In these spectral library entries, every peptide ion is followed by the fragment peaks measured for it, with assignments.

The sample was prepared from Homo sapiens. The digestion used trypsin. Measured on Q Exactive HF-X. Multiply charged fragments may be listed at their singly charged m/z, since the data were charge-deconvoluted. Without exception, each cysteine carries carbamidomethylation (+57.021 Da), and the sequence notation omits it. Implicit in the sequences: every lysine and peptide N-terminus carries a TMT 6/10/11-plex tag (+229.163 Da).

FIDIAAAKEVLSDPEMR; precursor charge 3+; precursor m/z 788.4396
1) 101.071   5
2) 102.055   5 (E immonium)
3) 104.053   3 (M immonium)
4) 110.071   53
5) 120.081   24 (F immonium)
6) 136.076   13
7) 138.055   3
8) 143.118   4
9) 157.133   3
10) 158.092   3 (y(1)-NH3)
11) 173.150   3
12) 175.119   20 (y(1))
13) 176.160   6
14) 188.160   5
15) 197.128   3
16) 199.108   5
17) 200.139   3
18) 227.103   10
19) 230.170   63 (whole tag)
20) 248.180   25
21) 306.159   31 (y(2))
22) 315.260   5
23) 343.253   8
24) 349.244   5 (a(1))
25) 376.276   32
26) 377.239   15 (b(1))
27) 400.276   6
28) 456.338   5
29) 475.344   16
30) 490.322   5 (b(2))
31) 513.360   3
32) 515.228   8 (y(4)-NH3)
33) 527.376   3
34) 532.255   100 (y(4))
35) 549.324   4
36) 570.381   7
37) 605.350   24 (b(3))
38) 622.412   17
39) 626.372   3
40) 718.434   6 (b(4))
41) 733.446   5
42) 834.495   4
43) 919.504   3
44) 935.540   3
45) 963.538   12
46) 988.539   3
47) 1081.025   3
48) 1100.597   8
49) 1104.605   9
50) 1117.620   10
51) 1228.654   21
52) 1288.807   5 (b(8))
53) 1327.724   6
54) 1408.801   3
55) 1417.846   17 (b(9))
56) 1516.922   11 (b(10))
57) 1557.850   7
58) 1629.998   4 (b(11))
59) 1675.933   9
60) 1758.966   4 (y(14))
61) 1832.057   53 (b(13))
62) 2058.152   4 (b(15))
63) 2206.171   13
64) 2363.317   76 (prec)
Probability: 99%

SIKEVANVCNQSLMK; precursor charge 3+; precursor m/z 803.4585
1) 158.092   7
2) 175.119   23
3) 178.053   7
4) 230.170   62 (whole tag)
5) 258.108   6
6) 268.141   5
7) 286.151   17
8) 300.156   12 (EVA internal)
9) 303.178   43
10) 317.202   5 (b(1))
11) 371.192   5
12) 376.276   38 (y(1))
13) 387.151   5
14) 393.234   17
15) 463.307   11
16) 464.271   13
17) 503.257   26
18) 504.260   41
19) 507.316   21 (y(2))
20) 534.345   9
21) 565.317   5
22) 566.322   8
23) 620.401   16 (y(3))
24) 636.356   7
25) 637.359   13
26) 693.417   10
27) 707.432   26 (y(4))
28) 749.440   5
29) 750.444   14
30) 786.382   7
31) 787.544   5 (b(3))
32) 818.464   5 (y(5)-NH3)
33) 835.493   5 (y(5))
34) 856.481   12
35) 888.592   9 (a(4))
36) 913.504   9
37) 916.587   33 (b(4))
38) 949.534   11 (y(6))
39) 987.660   9 (a(5))
40) 1000.536   5
41) 1015.657   24 (b(5))
42) 1040.602   7
43) 1058.698   5 (a(6))
44) 1086.692   24 (b(6))
45) 1109.565   13 (y(7))
46) 1141.652   6
47) 1172.740   11 (a(7))
48) 1200.735   89 (b(7))
49) 1212.686   7
50) 1271.809   13 (a(8))
51) 1299.806   26 (b(8))
52) 1376.754   5
53) 1431.840   9 (a(9))
54) 1448.788   37
55) 1459.836   12 (b(9))
56) 1573.876   13 (b(10))
57) 1587.905   7
58) 1590.904   7
59) 1701.934   8 (b(11))
60) 2235.218   10
61) 2251.234   18
62) 2254.245   6
63) 2391.336   20
64) 2407.367   100
Probability: 99%

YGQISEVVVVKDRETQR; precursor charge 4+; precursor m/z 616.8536
1) 102.055   4 (E immonium)
2) 110.071   5
3) 136.076   4 (Y immonium)
4) 175.119   11 (y(1))
5) 213.764   3
6) 213.773   2
7) 217.082   3 (SE internal)
8) 230.170   13 (whole tag)
9) 248.180   11
10) 393.233   3 (b(1))
11) 402.255   4
12) 404.225   3 (y(3))
13) 450.255   4 (b(2))
14) 467.282   5
15) 533.267   3 (y(4))
16) 550.318   4 (a(3))
17) 568.727   4
18) 578.314   28 (b(3))
19) 594.357   3
20) 595.319   5
21) 646.374   2
22) 689.368   10 (y(5))
23) 692.402   3
24) 709.185   5
25) 709.385   4
26) 709.585   2
27) 709.987   4
28) 732.376   3
29) 760.418   7 (b(5)-H2O)
30) 770.096   5
31) 770.954   3 (y(11)-NH3++)
32) 778.428   5 (b(5))
33) 835.473   2 (y(12)-NH3++)
34) 846.697   2
35) 861.417   2
36) 907.472   11 (b(6))
37) 1006.537   3 (b(7))
38) 1144.625   2 (y(7)-NH3)
39) 1243.697   3 (y(8)-NH3)
40) 1260.722   5 (y(8))
41) 1342.763   8 (y(9)-NH3)
42) 1359.789   10 (y(9))
43) 1441.833   10 (y(10)-NH3)
44) 1458.858   18 (y(10))
45) 1557.928   18 (y(11))
46) 1632.993   3
47) 1686.970   8 (y(12))
48) 1748.011   3
49) 1756.976   9 (y(13)-NH3)
50) 1774.000   22 (y(13))
51) 1777.030   4
52) 1887.077   5 (y(14))
53) 2072.161   9 (y(16))
54) 2209.335   3
55) 2236.223   2
56) 2290.257   6
57) 2306.242   5
58) 2309.252   14
59) 2364.468   3
60) 2446.365   6
61) 2464.382   100 (prec)
62) 2838.611   2
63) 3383.755   2
64) 3389.774   3
Probability: 99%

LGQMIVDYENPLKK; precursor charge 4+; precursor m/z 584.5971
1) 102.055   6 (E immonium)
2) 104.053   19 (M immonium)
3) 110.071   20
4) 120.081   35
5) 133.043   3
6) 136.076   50 (Y immonium)
7) 175.119   10
8) 215.103   4 (VD internal)
9) 230.170   55 (whole tag)
10) 244.093   3 (EN internal)
11) 248.181   11
12) 251.103   15 (DY-CO internal)
13) 255.145   4
14) 279.098   4 (DY internal)
15) 293.113   4 (YE internal)
16) 301.207   4
17) 315.259   4 (a(1))
18) 342.177   4
19) 343.254   12 (b(1))
20) 376.276   37 (y(1))
21) 400.276   9 (b(2))
22) 408.274   3
23) 414.292   11
24) 417.302   6
25) 447.313   9
26) 489.360   7
27) 500.340   12 (a(3))
28) 528.334   83 (b(3))
29) 550.365   4
30) 631.381   19 (a(4))
31) 639.403   7
32) 659.375   95 (b(4))
33) 733.533   13 (y(2))
34) 744.466   8 (a(5))
35) 772.458   33 (b(5))
36) 786.544   7
37) 789.553   5
38) 791.328   6
39) 846.619   9 (y(3))
40) 863.435   5
41) 871.528   4 (b(6))
42) 901.591   6
43) 943.671   100 (y(4))
44) 986.555   20 (b(7))
45) 1018.674   5
46) 1023.661   4
47) 1040.689   4 (y(5)-NH3)
48) 1057.714   41 (y(5))
49) 1068.683   5
50) 1106.700   9
51) 1156.762   10
52) 1169.737   76 (y(6)-NH3)
53) 1177.735   7
54) 1186.756   24 (y(6))
55) 1192.694   5
56) 1197.726   5
57) 1309.725   6
58) 1349.819   32 (y(7))
59) 1447.825   4 (y(8)-NH3)
60) 1464.848   34 (y(8))
61) 1563.916   21 (y(9))
62) 1597.011   7
63) 1734.125   21
64) 2336.180   19
Probability: 99%

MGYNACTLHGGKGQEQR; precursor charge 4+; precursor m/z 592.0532
1) 100.112   5
2) 102.055   4 (E immonium)
3) 110.071   79 (H immonium)
4) 112.087   7 (R-NH3 immonium)
5) 115.087   6
6) 116.071   4
7) 133.043   18 (C(cam) immonium)
8) 136.076   27 (Y immonium)
9) 158.092   12 (y(1)-NH3)
10) 159.092   6
11) 171.076   4
12) 173.150   4
13) 175.119   41 (y(1))
14) 186.088   4 (NA internal)
15) 187.144   6
16) 188.160   5
17) 195.088   6 (HG internal)
18) 213.203   17
19) 222.157   5
20) 230.170   57 (whole tag)
21) 237.135   5
22) 248.181   7
23) 251.150   4 (LH internal)
24) 286.151   7 (y(2)-NH3)
25) 297.682   4
26) 303.178   22 (y(2))
27) 376.275   9
28) 402.219   12
29) 418.232   33 (b(2))
30) 457.297   8
31) 531.262   9
32) 538.843   6
33) 553.301   17 (a(3))
34) 581.296   38 (b(3))
35) 632.309   9
36) 663.322   4
37) 667.344   8 (a(4))
38) 695.339   61 (b(4))
39) 721.413   11
40) 738.383   8 (a(5))
41) 760.374   17
42) 766.376   25 (b(5))
43) 835.397   10
44) 898.413   6 (a(6))
45) 926.405   8 (b(6))
46) 930.474   9
47) 933.483   8
48) 999.461   5 (a(7))
49) 1027.453   6 (b(7))
50) 1027.564   35
51) 1031.580   6 (y(7))
52) 1068.539   16
53) 1074.674   7
54) 1088.602   53 (y(8))
55) 1183.692   100
56) 1208.636   8 (y(9)-NH3)
57) 1225.660   54 (y(9))
58) 1244.622   4
59) 1338.744   6 (y(10))
60) 1372.661   5
61) 1439.793   6 (y(11))
62) 1529.728   7
63) 1618.755   14
64) 1774.872   30
Probability: 99%